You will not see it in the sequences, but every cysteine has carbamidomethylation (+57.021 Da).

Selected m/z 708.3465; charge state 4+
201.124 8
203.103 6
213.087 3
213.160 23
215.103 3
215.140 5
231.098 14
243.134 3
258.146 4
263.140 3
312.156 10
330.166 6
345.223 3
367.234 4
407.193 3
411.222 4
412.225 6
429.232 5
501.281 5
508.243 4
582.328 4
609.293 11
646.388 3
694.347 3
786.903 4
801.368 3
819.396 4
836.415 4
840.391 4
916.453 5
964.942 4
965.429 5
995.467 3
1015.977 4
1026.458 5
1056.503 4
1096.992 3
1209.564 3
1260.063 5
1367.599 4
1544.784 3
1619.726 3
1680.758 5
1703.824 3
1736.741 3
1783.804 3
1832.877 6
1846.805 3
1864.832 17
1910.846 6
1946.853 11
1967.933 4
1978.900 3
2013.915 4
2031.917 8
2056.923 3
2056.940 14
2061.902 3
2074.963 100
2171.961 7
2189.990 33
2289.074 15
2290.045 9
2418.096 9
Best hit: unknown

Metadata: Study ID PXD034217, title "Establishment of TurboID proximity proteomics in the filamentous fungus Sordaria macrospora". The sample was sourced from Sordaria macrospora. Experimental condition: material: mycelium; medium: Sordaria Westergaard's medium with 50 nM biotin and 40 mg/L arginine; time: 4 days growth; treatment: biotin boost 10 µM, 30 min; extract: biotin affinity purification (Strep-Tactin). The proteins had been digested by trypsin. Instrument of acquisition: Q Exactive HF. The peak lists were processed by MaxQuant, which moves fragments of known charge to their 1+ m/z.